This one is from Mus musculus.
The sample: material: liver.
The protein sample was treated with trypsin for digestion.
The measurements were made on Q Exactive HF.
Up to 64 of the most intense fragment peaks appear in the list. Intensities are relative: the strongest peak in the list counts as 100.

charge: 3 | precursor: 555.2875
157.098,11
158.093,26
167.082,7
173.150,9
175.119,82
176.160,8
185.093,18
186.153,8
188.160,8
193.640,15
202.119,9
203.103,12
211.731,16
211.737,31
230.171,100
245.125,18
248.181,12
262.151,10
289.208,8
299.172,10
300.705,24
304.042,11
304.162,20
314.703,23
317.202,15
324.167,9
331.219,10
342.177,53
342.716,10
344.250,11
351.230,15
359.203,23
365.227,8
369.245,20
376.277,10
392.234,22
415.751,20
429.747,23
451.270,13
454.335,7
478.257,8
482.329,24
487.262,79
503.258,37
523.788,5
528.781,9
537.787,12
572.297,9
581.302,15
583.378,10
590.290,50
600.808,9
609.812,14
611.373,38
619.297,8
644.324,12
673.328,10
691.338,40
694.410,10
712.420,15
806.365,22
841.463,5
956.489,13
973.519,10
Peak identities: 175.119 y1+ +R; 262.151 y2+ +S; 359.203 y3+ +P; 503.258 y5+ +GS; 590.290 y6+ +S; 691.338 y7+ +T; 806.365 y8+ +D; 193.640 b1++ +(tmt)-R; 314.703 b3++ +LE; 365.227 b4++ +T; 429.747 b5++ +E; 973.519 b6+ +D; 487.262 b6++; 537.787 b7++ +T; 581.302 b8++ +S; 609.812 b9++ +G; 158.093 y1-NH3+; 245.125 y2-NH3+; 342.177 y3-NH3+; 673.328 y7-H2O+; 482.329 b2-NH3+; 611.373 b3-NH3+; 712.420 b4-NH3+; 841.463 b5-NH3+; 956.489 b6-NH3+; 478.257 b6-H2O++; 528.781 b7-H2O++; 572.297 b8-H2O++; 600.808 b9-H2O++; 644.324 b10-H2O++; 157.098 int SP-CO; 167.082 int SP-H2O; 185.093 int SP; 230.171 whole tag
Assignment: (tmt)-RLETEDTSGSPSR, probability 99%
Precursor mass error: +1.9 ppm
Share of listed intensity explained: 69%
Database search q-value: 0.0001
Order not fixed by the main ion series: L2-E3